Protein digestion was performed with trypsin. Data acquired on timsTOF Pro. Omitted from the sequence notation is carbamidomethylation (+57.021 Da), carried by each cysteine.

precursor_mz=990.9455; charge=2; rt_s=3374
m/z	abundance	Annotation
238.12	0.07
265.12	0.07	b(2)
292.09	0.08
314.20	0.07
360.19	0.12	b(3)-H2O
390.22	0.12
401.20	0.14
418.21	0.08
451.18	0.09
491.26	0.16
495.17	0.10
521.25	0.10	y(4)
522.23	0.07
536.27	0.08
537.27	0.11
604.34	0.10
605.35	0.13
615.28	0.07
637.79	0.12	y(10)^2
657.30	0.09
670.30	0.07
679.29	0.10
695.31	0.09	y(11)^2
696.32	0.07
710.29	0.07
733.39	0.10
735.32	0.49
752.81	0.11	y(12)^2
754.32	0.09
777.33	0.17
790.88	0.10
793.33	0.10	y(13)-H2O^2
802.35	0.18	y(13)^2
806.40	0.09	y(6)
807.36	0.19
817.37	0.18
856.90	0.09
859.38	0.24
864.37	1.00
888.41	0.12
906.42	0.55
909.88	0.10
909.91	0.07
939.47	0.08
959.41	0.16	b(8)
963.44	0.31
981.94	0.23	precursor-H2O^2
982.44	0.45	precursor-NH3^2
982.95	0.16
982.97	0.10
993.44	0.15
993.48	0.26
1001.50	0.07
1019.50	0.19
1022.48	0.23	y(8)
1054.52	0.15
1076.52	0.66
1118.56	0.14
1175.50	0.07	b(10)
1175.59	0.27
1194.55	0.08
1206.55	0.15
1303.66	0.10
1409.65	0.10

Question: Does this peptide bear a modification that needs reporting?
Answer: Yes. Modification entry: deamidation on N7.

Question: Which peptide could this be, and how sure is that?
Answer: YTIVDDN[Deamidated]HTDWVSCVR [fairly high]

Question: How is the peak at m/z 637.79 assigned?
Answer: Peak at m/z 637.79, assigned y(10)^2: the last 10 residues (NHTDWVSCVR), charge 2+.

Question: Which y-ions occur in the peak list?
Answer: y4, y6, y8, y10, y11, y12 and y13.

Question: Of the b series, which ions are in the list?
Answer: b2, b8 and b10.